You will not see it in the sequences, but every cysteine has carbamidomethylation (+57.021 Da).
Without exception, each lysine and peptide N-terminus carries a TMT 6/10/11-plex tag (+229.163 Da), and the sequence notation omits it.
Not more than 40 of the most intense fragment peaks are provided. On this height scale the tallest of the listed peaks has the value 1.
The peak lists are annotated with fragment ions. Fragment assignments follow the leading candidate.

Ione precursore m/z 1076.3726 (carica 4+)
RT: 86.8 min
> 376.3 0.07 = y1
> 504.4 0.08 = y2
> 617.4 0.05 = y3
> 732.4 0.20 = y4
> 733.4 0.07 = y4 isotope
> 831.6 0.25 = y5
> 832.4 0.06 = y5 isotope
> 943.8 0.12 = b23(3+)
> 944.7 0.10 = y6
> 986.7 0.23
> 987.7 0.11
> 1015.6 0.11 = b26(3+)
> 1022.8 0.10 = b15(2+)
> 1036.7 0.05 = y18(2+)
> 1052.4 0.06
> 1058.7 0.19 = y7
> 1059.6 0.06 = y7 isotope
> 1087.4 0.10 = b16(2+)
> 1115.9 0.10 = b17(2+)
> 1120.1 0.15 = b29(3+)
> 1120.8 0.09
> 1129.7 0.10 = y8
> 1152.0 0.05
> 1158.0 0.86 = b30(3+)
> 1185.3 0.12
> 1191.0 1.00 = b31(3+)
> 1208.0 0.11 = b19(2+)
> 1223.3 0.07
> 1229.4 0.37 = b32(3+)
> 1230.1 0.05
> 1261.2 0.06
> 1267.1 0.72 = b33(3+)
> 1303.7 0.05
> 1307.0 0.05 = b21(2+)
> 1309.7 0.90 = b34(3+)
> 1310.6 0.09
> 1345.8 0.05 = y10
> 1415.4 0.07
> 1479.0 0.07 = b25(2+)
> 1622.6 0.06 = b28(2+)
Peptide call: RKPVLPALTINPTIAEGPSPTSEGASEANLVDLQK with an M+1 precursor
Reliability: medium
Lower-ranked matches: RKPVLPALTIN(deam)PTIAEGPSPTSEGASEANLVDLQK (very low)

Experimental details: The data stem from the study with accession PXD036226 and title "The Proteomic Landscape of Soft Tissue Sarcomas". The sample originates from Homo sapiens. The sample: material: formalin-fixed paraffin-embedded tumour tissue; clinical group: soft tissue sarcoma; mixed: 10 sarcoma patient samples plus pooled reference; fraction: high-pH fraction 04. Proteolysis: trypsin. Mass spectrometer: Orbitrap Fusion Lumos. Fragmentation method: CID. Fragment m/z values are accurate only to about 0.5.